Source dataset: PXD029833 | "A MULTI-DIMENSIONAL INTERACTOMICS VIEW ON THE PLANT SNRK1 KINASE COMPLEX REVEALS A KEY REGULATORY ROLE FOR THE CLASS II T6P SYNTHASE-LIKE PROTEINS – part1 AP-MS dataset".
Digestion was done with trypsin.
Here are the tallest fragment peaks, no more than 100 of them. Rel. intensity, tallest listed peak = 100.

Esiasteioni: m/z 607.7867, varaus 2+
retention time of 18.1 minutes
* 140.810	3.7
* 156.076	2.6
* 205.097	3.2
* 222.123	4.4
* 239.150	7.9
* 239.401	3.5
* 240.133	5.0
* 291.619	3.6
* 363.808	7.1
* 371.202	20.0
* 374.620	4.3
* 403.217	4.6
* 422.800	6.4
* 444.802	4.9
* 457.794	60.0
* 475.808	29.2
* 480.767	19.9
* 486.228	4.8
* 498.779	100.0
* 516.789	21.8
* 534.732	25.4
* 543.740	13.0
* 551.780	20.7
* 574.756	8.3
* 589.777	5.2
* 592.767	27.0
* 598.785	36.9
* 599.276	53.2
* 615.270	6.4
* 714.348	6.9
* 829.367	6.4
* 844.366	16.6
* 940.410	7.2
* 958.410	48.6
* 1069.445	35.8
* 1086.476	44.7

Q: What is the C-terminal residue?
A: Lysine, written K.

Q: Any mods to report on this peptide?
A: No reportable modification.

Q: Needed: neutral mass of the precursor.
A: 1213.559 Da, obtained as 2 × (m/z − 1.00728).

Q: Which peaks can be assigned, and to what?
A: 239.150: b2-18, 240.133: b2-17, 371.202: y3, 486.228: y4, 534.732: b9(2+), 543.740: y9(2+), 598.785: parent-18(2+), 599.276: parent-17(2+), 615.270: y5, 714.348: y6, 829.367: y7, 844.366: b7, 940.410: y8-18, 958.410: y8, 1069.445: y9-17, 1086.476: y9

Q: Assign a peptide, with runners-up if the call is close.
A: {"KQEDVEDSHK": "high"}

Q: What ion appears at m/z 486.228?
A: For m/z 486.228, the assignment is y4: the last 4 residues (DSHK), charge 1+.

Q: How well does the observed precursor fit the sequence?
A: The m/z calculates to 607.7860, so the error is +1.1 ppm.